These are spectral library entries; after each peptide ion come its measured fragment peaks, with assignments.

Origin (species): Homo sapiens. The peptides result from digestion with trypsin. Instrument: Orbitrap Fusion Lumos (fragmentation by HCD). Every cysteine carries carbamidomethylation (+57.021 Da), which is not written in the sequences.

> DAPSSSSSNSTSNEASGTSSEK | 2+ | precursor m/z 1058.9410
1. 124.732 8
2. 129.410 7
3. 130.391 6
4. 142.900 8
5. 178.208 67
6. 184.857 9
7. 185.093 24
8. 189.074 8
9. 191.554 9
10. 194.712 9
11. 210.690 8
12. 240.484 10
13. 240.498 10
14. 254.116 20
15. 323.138 15
16. 341.147 13
17. 363.189 11 y3
18. 425.279 10
19. 450.222 32 y4
20. 535.273 27
21. 568.963 10
22. 608.292 35 y6
23. 663.498 11
24. 695.324 41 y7
25. 703.451 10
26. 724.622 10
27. 766.364 32 y8
28. 780.367 68
29. 896.408 14
30. 931.355 13
31. 935.425 10
32. 939.890 12
33. 944.901 11
34. 947.899 12
35. 957.404 14 y20-NH3++
36. 965.913 64 y20++
37. 966.414 100 y20++ M+1
38. 1009.447 17 y10
39. 1069.542 28
40. 1096.487 31 y11
41. 1197.531 17 y12
42. 1284.557 28 y13
43. 1398.607 15 y14
44. 1485.644 16 y15
45. 1572.661 20 y16
46. 1575.980 11
47. 1659.700 19 y17
48. 1935.295 10
Assignment confidence: 0.99

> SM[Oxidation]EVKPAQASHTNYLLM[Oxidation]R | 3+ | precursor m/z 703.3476
1. 129.103 37
2. 136.040 9
3. 143.082 9
4. 147.113 8
5. 154.050 17
6. 171.077 25 b2-CH4SO
7. 175.119 17 y1
8. 178.202 15
9. 178.212 13
10. 210.026 13
11. 218.050 9
12. 228.172 11
13. 235.076 30 b2
14. 297.156 8 int(PAQ)
15. 300.119 22 b3-CH4SO
16. 364.119 59 b3
17. 399.188 12 b4-CH4SO
18. 425.252 9 int(KPAQ)
19. 428.215 24
20. 435.194 8 a4
21. 435.240 8 y3
22. 463.190 20 b4
23. 484.323 8 y4-CH4SO
24. 500.274 9 y8-CH4SO++
25. 532.272 12 y8++
26. 545.783 12
27. 557.261 10
28. 577.788 15
29. 591.783 8 b11++
30. 592.282 10 int(PAQASH)
31. 600.803 8
32. 642.309 15 b12++
33. 654.683 7
34. 655.009 12
35. 660.686 12
36. 661.018 16
37. 676.014 15
38. 676.344 22
39. 682.017 100 p-CH4SO+++
40. 686.332 8
41. 697.344 21 p-H2O+++
42. 711.391 12 y5
43. 727.384 27
44. 750.377 11 y13-H2O++
45. 759.383 68 b7
46. 761.435 15 y6-CH4SO
47. 782.928 8
48. 791.433 19 y14-CH4SO++
49. 814.927 8 y14-NH3++
50. 823.431 38 y14++
51. 825.435 17 y6
52. 826.425 9
53. 862.483 23 y7-CH4SO
54. 873.467 9
55. 905.483 9 y16-CH4SO++
56. 926.481 36 y7
57. 937.492 9 y16++
58. 937.986 15 y16++ M+1
59. 1045.507 23 b10
60. 1086.568 9 y9-CH4SO
61. 1090.558 25
62. 1091.559 27
63. 1150.570 7 y9
64. 1364.534 8
Assignment confidence: 0.99

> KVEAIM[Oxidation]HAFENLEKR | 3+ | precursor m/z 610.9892
1. 120.081 5 imm. F
2. 129.103 100
3. 136.076 7
4. 175.119 30 y1
5. 178.210 6
6. 183.150 18
7. 211.145 7 b2-NH3
8. 228.171 12 b2
9. 239.096 12
10. 249.161 12
11. 277.156 9
12. 299.063 11
13. 300.157 9 int(VEA)
14. 303.215 35 y2
15. 355.072 66
16. 357.215 6 b3
17. 381.221 9
18. 390.709 6
19. 399.222 17
20. 404.707 5 b7-NH3++
21. 413.220 26 b7++
22. 432.258 8 y3
23. 434.741 8
24. 440.226 6 b8-NH3++
25. 448.739 22 b8++
26. 503.773 9 y8++
27. 522.275 6 b9++
28. 541.339 8 b5
29. 545.343 6 y4
30. 572.301 11 y9++
31. 583.984 18
32. 589.659 33 p-CH4SO+++
33. 589.994 43 p-CH4SO+++ M+1
34. 602.800 5
35. 605.317 25 p-NH3+++
36. 613.820 11 y10-CH4SO++
37. 624.374 5 b6-CH4SO
38. 645.820 14 y10++
39. 659.387 26 y5
40. 670.359 5 b6-H2O
41. 688.373 13 b6
42. 702.363 8 y11++
43. 705.881 14 y12-CH4SO++
44. 737.881 14 y12++
45. 738.382 15 y12++ M+1
46. 753.503 7
47. 761.400 8
48. 761.898 11
49. 770.405 44 y13-CH4SO++
50. 788.431 33 y6
51. 793.399 14 y13-H2O++
52. 793.897 15 y13-NH3++
53. 802.402 51 y13++
54. 810.367 7
55. 819.938 29 y14-CH4SO++
56. 825.433 9 b7
57. 851.937 39 y14++
58. 909.434 7
59. 935.499 90 y7
60. 948.470 8
61. 995.476 6
62. 1006.536 47 y8
63. 1143.596 21 y9
64. 1226.633 5 y10-CH4SO
Assignment confidence: 0.99